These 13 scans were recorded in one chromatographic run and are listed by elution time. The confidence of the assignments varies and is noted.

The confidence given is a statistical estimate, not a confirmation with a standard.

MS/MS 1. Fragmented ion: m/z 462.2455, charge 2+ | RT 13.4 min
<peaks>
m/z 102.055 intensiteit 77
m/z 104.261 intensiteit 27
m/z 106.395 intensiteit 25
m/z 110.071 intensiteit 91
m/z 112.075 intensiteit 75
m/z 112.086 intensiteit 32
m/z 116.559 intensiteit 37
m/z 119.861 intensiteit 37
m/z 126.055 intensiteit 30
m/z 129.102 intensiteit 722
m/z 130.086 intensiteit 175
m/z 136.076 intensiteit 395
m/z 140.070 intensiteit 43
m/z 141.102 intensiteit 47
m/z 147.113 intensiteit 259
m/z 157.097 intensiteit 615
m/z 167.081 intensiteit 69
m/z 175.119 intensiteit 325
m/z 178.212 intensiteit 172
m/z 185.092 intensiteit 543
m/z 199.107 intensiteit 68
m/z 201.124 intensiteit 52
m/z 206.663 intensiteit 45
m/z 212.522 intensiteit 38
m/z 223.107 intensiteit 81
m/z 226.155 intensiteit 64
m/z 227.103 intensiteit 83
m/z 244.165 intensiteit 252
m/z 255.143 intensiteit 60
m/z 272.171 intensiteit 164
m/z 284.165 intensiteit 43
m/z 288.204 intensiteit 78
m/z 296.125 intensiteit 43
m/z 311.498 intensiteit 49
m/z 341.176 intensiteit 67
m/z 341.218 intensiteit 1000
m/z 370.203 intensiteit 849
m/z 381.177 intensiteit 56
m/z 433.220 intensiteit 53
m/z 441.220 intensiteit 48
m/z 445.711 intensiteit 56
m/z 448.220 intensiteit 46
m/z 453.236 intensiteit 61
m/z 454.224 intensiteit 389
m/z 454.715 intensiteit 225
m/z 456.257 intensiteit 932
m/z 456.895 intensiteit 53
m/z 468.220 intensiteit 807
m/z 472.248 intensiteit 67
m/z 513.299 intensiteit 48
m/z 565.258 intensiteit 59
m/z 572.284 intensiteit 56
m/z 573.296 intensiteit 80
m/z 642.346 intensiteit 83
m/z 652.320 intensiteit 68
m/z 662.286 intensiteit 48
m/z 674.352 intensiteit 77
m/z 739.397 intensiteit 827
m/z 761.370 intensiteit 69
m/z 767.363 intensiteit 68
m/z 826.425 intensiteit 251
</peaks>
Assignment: RSHSPSPR
Assignment confidence: 0.75
Runners-up: another sequence or form - 0.25
Peak assignments: 175.119: y1, 272.171: y2, 456.257: y4, 767.363: y7, 468.220: b4, 652.320: b6, 255.143: y2-17, 453.236: prec-18^2+, 110.071: H immonium, 112.086: R-17 immonium

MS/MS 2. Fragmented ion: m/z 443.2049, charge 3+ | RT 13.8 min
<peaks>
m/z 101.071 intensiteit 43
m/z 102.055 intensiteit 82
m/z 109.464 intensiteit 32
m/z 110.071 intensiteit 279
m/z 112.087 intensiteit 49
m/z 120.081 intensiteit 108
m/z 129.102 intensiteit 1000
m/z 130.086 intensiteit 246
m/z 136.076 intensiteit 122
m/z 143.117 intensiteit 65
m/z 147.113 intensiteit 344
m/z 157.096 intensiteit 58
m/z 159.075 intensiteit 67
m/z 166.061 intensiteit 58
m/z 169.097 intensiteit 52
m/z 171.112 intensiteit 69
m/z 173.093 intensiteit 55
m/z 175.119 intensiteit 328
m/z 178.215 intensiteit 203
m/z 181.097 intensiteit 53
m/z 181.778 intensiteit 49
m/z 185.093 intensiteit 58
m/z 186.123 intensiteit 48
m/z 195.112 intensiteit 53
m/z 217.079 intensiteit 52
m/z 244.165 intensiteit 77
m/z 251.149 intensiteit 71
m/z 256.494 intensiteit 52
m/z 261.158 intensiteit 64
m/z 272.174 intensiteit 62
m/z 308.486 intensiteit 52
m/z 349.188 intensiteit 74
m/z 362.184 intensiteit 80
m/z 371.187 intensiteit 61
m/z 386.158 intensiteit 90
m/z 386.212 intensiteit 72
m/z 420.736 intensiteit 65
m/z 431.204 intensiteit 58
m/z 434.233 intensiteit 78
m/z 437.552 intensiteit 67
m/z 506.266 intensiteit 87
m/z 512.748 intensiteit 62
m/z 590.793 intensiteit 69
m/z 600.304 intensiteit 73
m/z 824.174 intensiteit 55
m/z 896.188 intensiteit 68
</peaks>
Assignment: unassigned

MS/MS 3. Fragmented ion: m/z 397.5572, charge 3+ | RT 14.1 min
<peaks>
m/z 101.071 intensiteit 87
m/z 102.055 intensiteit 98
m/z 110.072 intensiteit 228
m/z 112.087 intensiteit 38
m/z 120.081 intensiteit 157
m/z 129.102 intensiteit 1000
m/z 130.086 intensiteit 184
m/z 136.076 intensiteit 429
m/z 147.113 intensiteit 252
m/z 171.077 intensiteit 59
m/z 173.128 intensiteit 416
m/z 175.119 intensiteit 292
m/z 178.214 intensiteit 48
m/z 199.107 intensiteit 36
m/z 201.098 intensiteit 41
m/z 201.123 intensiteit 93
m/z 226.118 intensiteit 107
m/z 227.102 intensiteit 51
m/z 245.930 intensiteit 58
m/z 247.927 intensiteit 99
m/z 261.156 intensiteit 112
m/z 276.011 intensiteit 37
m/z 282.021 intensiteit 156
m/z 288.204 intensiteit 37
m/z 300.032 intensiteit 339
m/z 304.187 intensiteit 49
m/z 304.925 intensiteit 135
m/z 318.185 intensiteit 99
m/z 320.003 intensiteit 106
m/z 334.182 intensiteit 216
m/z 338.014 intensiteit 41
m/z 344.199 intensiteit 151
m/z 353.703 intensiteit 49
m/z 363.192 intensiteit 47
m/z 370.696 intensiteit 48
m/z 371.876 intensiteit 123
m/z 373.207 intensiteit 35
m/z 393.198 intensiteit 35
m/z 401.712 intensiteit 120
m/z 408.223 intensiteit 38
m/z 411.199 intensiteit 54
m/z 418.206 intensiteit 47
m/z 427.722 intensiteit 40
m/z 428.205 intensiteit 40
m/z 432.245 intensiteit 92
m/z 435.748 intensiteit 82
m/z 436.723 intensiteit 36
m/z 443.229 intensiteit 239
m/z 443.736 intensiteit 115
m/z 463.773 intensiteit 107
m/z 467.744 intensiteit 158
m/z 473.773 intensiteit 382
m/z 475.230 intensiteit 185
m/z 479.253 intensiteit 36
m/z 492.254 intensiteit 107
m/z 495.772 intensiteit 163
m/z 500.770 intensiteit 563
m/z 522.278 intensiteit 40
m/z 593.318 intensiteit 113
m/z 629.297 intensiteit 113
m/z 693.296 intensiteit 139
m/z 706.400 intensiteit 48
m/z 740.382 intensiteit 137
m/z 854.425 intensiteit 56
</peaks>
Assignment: not identified

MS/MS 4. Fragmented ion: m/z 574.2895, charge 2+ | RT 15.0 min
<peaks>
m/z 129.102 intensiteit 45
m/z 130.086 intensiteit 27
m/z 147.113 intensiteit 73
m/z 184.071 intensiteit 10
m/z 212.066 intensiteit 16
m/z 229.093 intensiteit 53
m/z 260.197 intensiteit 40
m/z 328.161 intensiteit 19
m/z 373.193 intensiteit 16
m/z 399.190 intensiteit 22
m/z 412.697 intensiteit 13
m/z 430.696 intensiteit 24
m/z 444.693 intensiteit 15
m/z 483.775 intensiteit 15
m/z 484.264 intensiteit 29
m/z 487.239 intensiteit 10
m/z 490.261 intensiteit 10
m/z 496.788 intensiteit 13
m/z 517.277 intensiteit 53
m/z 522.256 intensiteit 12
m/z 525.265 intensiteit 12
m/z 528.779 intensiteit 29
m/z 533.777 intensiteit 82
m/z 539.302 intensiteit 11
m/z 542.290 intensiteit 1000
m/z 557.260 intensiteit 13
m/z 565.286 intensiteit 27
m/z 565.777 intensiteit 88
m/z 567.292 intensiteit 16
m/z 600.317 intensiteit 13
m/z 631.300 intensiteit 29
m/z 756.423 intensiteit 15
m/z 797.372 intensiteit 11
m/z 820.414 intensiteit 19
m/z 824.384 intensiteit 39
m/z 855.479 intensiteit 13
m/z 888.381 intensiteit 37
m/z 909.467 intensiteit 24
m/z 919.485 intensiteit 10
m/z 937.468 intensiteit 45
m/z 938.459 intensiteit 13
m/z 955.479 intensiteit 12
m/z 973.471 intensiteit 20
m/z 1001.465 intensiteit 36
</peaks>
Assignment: NNVRM[Oxidation]PC[Carbamidomethyl]LK
Assignment confidence: 0.95
Peak assignments: 147.113: y1, 260.197: y2, 517.277: y4, 820.414: y6, 919.485: y7, 229.093: b2, 328.161: b3, 484.264: b4, 631.300: b5, 888.381: b7, 444.693: b7^2+, 1001.465: b8, 129.102: y1-18, 130.086: y1-17, 600.317: y5-64, 756.423: y6-64, 855.479: y7-64, 212.066: b2-17, 567.292: b5-64, 824.384: b7-64, 937.468: b8-64, 973.471: a8, 542.290: prec-64^2+, 565.286: prec-18^2+, 565.777: prec-17^2+, 938.459: b8-64 13C

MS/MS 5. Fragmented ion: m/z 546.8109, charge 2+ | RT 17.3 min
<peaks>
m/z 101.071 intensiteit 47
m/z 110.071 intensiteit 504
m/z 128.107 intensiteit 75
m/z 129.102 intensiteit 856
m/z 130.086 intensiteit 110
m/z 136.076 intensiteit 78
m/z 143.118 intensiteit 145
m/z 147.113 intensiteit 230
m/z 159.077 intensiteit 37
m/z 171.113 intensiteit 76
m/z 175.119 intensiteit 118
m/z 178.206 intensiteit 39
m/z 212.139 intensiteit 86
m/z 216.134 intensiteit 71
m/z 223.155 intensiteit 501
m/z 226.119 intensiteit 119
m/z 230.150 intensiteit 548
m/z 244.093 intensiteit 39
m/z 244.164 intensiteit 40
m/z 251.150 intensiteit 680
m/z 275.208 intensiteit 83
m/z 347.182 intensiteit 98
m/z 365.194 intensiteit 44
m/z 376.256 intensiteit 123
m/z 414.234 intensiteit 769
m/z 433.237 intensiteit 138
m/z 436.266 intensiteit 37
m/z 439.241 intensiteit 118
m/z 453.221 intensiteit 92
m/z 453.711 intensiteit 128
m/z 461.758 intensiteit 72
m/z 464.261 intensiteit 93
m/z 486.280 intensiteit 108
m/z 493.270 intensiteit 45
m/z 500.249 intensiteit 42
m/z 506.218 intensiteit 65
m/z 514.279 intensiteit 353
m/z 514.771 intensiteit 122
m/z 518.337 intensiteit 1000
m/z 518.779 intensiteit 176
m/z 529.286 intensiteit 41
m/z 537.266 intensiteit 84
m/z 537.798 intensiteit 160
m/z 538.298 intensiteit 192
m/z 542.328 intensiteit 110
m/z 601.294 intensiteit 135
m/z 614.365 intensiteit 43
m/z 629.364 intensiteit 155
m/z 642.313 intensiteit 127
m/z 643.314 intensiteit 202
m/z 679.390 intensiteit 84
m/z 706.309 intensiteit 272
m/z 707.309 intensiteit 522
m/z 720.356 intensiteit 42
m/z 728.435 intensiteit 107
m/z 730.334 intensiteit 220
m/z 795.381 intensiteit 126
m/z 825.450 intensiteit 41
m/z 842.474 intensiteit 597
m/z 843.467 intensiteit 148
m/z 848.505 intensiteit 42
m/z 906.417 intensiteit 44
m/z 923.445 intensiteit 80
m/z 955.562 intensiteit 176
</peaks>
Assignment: unidentified

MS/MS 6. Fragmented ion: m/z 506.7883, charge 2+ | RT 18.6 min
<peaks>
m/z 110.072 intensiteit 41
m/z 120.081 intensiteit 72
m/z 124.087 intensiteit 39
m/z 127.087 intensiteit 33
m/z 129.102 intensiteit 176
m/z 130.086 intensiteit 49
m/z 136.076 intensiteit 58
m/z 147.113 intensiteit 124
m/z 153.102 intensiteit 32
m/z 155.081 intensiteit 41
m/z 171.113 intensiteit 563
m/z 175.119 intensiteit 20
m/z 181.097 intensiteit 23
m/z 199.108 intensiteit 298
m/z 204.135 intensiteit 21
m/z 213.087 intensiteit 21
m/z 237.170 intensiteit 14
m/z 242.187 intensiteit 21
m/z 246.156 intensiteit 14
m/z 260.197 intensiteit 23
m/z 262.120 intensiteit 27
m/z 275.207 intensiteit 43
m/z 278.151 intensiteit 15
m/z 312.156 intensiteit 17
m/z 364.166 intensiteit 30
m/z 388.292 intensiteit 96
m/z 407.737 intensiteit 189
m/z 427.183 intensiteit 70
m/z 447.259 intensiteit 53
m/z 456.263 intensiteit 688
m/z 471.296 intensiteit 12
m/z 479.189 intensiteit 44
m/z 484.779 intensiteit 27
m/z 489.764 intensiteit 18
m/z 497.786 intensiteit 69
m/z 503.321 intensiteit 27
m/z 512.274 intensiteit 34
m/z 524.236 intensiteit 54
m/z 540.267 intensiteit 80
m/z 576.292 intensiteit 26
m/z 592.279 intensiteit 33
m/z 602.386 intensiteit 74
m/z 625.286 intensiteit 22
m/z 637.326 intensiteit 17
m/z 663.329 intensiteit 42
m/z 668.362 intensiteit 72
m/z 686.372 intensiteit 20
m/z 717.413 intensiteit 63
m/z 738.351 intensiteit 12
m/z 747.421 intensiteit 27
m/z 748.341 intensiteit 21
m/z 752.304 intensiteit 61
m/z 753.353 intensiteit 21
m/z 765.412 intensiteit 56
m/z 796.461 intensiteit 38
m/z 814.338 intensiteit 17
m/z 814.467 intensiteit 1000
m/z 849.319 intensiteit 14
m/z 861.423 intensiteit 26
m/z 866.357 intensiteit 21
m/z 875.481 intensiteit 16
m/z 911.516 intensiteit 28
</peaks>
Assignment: TPPDVDLKK
Assignment confidence: 0.99
Peak assignments: 147.113: y1, 275.207: y2, 388.292: y3, 503.321: y4, 602.386: y5, 717.413: y6, 814.467: y7, 407.737: y7^2+, 911.516: y8, 456.263: y8^2+, 199.108: b2, 625.286: b6, 129.102: y1-18, 130.086: y1-17, 796.461: y7-18, 447.259: y8-18^2+, 181.097: b2-18, 278.151: b3-18, 171.113: a2, 497.786: prec-18^2+, 213.087: internal-PD, 242.187: internal-LK, 312.156: internal-PDV, 427.183: internal-PDVD, 524.236: internal-PPDVD, 540.267: internal-PDVDL, 637.326: internal-PPDVDL, 668.362: internal-PDVDLK

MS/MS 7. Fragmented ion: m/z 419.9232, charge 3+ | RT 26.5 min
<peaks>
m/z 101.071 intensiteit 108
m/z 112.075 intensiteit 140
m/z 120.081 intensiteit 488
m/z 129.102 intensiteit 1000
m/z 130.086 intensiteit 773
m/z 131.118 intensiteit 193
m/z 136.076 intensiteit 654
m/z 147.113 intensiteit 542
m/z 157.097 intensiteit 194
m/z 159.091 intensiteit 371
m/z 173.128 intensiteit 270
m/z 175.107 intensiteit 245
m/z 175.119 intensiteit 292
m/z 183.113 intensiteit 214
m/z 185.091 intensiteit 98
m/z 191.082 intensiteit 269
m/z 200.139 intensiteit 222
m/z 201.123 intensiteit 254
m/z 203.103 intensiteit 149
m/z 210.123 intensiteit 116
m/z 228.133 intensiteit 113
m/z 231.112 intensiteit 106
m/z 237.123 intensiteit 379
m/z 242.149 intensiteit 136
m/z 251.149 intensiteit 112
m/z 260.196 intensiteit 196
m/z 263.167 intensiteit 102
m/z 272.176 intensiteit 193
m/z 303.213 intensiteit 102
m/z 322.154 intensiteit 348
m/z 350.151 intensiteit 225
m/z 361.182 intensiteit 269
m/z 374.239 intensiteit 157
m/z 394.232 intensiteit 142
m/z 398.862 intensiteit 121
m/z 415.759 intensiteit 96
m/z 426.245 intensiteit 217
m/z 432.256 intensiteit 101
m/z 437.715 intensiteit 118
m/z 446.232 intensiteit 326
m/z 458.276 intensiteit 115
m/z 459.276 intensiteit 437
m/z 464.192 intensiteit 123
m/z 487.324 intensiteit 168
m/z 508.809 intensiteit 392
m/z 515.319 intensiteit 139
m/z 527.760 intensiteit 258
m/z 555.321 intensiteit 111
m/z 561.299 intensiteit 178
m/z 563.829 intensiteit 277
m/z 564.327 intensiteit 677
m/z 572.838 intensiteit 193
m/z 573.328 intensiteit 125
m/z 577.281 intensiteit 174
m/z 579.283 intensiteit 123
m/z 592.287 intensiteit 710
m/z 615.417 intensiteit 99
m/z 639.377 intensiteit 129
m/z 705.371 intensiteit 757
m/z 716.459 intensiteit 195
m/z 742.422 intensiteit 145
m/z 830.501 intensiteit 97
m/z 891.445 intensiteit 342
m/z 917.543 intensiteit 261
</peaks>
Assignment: IQVSNTKINLK
Assignment confidence: 0.99
Peak assignments: 147.113: y1, 260.196: y2, 374.239: y3, 487.324: y4, 615.417: y5, 716.459: y6, 830.501: y7, 415.759: y7^2+, 917.543: y8, 459.276: y8^2+, 508.809: y9^2+, 572.838: y10^2+, 242.149: b2, 129.102: y1-18, 130.086: y1-17, 563.829: y10-18^2+, 564.327: y10-17^2+, 101.071: Q immonium
Probable co-eluting peptide: TTYWIC[Carbamidomethyl]ERK, charge 3, m/z 419.54; its peaks: 203.103: b2, 303.213: y2, 432.256: y3, 592.287: y4, 705.371: y5, 891.445: y6

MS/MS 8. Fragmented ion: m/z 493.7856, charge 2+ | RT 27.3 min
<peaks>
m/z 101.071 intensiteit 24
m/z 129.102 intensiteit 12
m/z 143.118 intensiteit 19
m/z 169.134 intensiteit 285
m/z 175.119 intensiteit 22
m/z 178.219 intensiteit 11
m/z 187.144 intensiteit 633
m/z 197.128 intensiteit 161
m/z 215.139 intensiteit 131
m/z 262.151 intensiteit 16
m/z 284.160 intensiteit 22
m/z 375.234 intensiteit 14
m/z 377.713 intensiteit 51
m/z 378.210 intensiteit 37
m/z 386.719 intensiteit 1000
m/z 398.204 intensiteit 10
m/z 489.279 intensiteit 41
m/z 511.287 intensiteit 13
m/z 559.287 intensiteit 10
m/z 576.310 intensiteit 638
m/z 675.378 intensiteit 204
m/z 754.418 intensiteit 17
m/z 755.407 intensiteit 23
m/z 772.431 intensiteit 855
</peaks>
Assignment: TLPVSNLSR
Assignment confidence: 0.99
Peak assignments: 175.119: y1, 262.151: y2, 375.234: y3, 489.279: y4, 576.310: y5, 675.378: y6, 772.431: y7, 386.719: y7^2+, 215.139: b2, 559.287: y5-17, 754.418: y7-18, 755.407: y7-17, 377.713: y7-18^2+, 378.210: y7-17^2+, 197.128: b2-18, 187.144: a2, 284.160: internal-PVS, 398.204: internal-PVSN, 511.287: internal-PVSNL

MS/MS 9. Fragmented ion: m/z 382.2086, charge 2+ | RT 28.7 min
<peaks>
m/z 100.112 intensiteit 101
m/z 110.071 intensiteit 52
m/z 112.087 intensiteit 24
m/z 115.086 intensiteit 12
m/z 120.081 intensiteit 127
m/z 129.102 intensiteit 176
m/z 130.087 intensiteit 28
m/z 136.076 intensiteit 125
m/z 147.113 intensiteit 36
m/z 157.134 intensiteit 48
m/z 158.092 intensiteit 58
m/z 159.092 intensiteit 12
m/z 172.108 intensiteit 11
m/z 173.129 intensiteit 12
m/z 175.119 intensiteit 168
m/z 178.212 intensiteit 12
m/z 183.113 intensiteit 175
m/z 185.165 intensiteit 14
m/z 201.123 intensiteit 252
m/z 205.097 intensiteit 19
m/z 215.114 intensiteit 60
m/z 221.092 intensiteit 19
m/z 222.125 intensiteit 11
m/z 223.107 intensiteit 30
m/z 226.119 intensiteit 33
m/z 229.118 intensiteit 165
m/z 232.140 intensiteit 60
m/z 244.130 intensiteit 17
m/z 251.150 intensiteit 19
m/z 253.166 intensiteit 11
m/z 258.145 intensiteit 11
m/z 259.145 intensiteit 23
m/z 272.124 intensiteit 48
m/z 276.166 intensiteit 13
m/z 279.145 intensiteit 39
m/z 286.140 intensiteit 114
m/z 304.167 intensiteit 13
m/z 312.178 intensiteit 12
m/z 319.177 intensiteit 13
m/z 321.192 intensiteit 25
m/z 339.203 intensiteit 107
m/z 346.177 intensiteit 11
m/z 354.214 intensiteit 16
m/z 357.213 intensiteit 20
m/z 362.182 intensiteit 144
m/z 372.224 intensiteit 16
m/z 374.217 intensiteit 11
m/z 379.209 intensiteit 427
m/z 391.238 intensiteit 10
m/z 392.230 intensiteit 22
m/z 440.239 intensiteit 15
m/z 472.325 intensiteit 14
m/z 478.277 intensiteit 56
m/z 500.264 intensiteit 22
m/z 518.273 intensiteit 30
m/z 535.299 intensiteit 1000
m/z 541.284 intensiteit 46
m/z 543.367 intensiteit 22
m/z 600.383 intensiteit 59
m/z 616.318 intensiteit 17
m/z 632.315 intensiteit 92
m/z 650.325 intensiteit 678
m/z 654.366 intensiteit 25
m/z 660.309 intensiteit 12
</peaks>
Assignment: LDGVFGR
Assignment confidence: 0.95
Peak assignments: 175.119: y1, 232.140: y2, 379.209: y3, 478.277: y4, 535.299: y5, 650.325: y6, 229.118: b2, 286.140: b3, 158.092: y1-17, 215.114: y2-17, 362.182: y3-17, 518.273: y5-17, 632.315: y6-18, 201.123: a2, 258.145: a3, 205.097: internal-FG, 272.124: internal-DGV, 304.167: internal-GVF, 112.087: R-17 immonium, 120.081: F immonium

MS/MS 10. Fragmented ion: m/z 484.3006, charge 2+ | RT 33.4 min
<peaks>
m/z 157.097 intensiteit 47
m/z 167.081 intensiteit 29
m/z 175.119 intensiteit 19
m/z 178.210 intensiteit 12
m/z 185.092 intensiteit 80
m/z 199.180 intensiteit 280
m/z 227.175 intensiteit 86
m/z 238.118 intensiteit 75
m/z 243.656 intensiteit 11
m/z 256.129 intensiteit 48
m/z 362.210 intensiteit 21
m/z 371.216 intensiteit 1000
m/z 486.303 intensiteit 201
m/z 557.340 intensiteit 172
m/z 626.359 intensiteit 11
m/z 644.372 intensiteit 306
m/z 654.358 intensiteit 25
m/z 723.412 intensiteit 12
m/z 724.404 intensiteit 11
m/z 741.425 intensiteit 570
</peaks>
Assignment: LLPSAPTLR
Assignment confidence: 0.90
Peak assignments: 175.119: y1, 486.303: y4, 243.656: y4^2+, 557.340: y5, 644.372: y6, 741.425: y7, 371.216: y7^2+, 227.175: b2, 626.359: y6-18, 723.412: y7-18, 724.404: y7-17, 362.210: y7-18^2+, 199.180: a2, 157.097: internal-PS-28, 167.081: internal-PS-18, 185.092: internal-PS, 238.118: internal-PSA-18, 256.129: internal-PSA

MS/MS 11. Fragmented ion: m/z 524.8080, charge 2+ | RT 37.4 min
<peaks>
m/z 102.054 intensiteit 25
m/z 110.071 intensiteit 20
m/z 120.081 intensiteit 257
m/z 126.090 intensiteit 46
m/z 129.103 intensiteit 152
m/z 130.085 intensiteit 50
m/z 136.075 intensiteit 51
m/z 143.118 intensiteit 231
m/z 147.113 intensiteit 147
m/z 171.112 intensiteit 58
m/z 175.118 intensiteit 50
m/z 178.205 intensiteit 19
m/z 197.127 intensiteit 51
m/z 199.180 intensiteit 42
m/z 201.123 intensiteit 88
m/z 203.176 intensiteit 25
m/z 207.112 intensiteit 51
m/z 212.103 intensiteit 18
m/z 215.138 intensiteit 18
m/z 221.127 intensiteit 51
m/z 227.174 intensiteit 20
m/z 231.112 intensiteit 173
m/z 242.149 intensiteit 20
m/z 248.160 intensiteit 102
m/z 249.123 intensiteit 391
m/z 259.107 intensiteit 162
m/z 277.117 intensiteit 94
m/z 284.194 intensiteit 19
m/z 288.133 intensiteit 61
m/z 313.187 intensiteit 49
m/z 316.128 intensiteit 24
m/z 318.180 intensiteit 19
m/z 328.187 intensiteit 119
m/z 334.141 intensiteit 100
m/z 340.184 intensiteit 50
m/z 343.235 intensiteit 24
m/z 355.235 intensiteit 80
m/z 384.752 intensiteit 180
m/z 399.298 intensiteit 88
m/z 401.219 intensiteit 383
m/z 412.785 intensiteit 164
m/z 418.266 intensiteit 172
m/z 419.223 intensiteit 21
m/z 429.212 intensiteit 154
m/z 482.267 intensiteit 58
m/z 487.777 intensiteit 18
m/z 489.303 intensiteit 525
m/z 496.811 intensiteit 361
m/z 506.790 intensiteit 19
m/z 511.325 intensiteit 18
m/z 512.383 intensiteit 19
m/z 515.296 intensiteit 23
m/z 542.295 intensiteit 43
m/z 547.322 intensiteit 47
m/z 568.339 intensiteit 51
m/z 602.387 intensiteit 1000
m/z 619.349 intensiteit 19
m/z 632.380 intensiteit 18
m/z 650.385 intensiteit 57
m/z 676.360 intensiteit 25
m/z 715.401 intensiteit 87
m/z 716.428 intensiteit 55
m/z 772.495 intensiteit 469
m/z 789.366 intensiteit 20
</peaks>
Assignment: not identified

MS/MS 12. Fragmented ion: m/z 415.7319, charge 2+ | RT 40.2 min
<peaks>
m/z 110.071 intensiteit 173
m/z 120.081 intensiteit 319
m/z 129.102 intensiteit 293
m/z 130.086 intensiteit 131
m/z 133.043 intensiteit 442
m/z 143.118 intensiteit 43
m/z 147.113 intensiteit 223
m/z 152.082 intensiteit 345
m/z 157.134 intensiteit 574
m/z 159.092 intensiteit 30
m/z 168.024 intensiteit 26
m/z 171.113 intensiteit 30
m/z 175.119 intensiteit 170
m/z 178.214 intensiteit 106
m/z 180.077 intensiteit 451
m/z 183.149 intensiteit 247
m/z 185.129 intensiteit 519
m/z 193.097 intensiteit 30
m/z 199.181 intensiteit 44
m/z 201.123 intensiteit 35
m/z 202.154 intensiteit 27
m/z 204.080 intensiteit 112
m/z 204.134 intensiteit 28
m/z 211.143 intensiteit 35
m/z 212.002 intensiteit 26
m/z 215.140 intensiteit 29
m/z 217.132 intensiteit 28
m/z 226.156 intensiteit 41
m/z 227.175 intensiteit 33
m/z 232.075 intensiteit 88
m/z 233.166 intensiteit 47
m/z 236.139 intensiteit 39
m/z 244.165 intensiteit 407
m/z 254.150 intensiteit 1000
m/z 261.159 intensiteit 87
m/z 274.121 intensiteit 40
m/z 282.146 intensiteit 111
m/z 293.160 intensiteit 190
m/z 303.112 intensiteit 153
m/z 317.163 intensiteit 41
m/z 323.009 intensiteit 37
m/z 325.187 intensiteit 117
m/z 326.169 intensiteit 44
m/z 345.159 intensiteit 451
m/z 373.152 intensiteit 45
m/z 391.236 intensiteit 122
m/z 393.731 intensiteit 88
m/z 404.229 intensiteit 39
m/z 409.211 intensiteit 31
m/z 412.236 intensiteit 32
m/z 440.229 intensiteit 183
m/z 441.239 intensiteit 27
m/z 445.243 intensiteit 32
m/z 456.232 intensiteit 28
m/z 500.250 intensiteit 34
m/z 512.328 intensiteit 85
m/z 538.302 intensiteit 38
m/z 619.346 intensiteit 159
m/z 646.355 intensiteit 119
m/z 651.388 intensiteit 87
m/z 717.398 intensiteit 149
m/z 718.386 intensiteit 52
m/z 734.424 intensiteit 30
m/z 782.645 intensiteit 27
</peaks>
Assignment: unassigned

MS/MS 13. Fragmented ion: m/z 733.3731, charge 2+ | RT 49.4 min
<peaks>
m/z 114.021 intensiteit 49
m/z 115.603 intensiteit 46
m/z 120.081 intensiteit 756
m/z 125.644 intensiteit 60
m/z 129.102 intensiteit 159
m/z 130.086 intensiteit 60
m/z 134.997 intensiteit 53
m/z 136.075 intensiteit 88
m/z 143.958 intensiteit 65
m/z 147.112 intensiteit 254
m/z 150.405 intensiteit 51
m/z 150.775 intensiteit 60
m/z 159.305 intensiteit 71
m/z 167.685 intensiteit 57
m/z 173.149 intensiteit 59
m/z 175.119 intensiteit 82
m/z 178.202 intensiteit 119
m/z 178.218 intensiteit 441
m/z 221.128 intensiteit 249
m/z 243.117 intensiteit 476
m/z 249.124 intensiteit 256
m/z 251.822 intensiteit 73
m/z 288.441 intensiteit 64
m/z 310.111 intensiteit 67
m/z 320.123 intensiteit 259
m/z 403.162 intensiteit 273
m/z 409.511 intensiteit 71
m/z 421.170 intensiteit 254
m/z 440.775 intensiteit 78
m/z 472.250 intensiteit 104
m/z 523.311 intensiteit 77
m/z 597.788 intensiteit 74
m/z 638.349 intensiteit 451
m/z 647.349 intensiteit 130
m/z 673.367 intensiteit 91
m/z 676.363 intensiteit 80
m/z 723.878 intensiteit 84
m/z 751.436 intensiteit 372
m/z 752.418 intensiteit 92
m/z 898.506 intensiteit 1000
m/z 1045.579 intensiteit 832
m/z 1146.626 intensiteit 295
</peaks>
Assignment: no peptide assigned

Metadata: The sample: run type: standard; material: synthetic tryptic peptide pool. Fragmentation by HCD; spectra measured on Orbitrap Fusion ETD. The peptides are synthetic standards.